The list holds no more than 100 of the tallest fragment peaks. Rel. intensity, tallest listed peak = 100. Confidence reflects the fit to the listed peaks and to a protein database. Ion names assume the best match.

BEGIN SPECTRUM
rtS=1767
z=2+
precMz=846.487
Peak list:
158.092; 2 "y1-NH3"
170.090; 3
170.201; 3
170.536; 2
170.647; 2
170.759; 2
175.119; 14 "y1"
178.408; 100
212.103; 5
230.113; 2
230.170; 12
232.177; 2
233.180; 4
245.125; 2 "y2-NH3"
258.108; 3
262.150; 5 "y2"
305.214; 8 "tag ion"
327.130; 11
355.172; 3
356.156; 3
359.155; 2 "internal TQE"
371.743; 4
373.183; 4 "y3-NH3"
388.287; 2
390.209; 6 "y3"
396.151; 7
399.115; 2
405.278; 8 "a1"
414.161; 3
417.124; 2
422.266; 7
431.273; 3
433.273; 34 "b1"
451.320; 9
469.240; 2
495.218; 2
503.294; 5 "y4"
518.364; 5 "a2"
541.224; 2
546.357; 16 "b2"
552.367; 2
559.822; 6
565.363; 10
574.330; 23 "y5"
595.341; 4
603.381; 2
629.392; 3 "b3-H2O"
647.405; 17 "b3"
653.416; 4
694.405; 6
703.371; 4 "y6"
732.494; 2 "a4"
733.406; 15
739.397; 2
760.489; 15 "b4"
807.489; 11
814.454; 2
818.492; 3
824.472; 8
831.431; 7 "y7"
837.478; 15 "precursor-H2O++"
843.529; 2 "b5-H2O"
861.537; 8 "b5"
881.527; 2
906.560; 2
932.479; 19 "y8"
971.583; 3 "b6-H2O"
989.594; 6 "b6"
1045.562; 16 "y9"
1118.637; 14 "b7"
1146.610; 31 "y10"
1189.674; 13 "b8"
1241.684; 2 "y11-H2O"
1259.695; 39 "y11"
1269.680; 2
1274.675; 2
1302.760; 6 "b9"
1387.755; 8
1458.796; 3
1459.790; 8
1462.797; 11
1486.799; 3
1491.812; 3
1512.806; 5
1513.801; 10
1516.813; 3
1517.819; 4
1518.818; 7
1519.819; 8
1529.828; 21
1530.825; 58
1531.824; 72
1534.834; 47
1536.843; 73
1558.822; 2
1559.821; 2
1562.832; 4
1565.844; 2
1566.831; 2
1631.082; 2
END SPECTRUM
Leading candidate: [+304.2071]-QLTLTQEALQSR, probability 99%
Mods: a TMTpro tag on the N-terminus | Elemental formula: C66[13C]7H127N19[15N]2O24 | Theoretical neutral mass: 1690.9538 Da | Matched intensity: 36% | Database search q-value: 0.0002 | Protein: Golgin subfamily A member 3 (GOLGA3, Q08378) | Protein positions: 725-736 | Organism: Homo sapiens | Observed mass: 1690.959 Da

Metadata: Organism of origin: Homo sapiens. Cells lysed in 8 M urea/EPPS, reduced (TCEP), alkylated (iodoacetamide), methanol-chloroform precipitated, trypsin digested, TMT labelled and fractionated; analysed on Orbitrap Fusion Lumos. The protease used was trypsin. Spectra from Orbitrap Fusion Lumos, fragmentation method HCD.